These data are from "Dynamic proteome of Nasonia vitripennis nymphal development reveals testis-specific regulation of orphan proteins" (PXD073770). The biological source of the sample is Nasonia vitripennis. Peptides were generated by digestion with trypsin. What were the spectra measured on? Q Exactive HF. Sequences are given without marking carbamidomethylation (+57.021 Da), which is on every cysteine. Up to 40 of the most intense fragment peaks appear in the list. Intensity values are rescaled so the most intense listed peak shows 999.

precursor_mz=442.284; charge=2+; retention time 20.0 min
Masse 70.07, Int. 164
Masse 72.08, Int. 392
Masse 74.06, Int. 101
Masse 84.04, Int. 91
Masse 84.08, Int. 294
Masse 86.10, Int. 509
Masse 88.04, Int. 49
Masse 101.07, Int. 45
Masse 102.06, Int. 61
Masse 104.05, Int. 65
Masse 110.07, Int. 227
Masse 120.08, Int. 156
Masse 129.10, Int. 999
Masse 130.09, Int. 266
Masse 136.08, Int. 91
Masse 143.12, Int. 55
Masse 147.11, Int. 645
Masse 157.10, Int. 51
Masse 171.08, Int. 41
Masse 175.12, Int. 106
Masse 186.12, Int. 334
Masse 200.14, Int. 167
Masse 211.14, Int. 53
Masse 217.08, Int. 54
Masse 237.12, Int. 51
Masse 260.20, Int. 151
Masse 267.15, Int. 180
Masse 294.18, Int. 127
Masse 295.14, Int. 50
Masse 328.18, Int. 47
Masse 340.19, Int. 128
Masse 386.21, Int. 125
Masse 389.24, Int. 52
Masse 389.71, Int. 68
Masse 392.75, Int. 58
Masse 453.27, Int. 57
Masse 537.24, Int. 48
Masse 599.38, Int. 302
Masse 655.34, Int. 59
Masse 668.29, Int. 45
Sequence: VGKPIEIK (98%)
Modified residues: none
Calculated mass: 882.5539 Da
Explained intensity: 70%
Observed mass: 882.553 Da
Ion assignments: 70.07 imm P, 72.08 imm V, 84.04 imm E-H2O, 84.08 imm K-NH3, 86.10 imm L/I, 102.06 imm E, 129.10 a2, 130.09 y1-NH3, 147.11 y1, 157.10 b2, 186.12 int. GK, 211.14 int. PI, 260.20 y2, 340.19 int. PIE, 389.24 y3, 392.75 y7 2+, 453.27 int. PIEI, 599.38 y5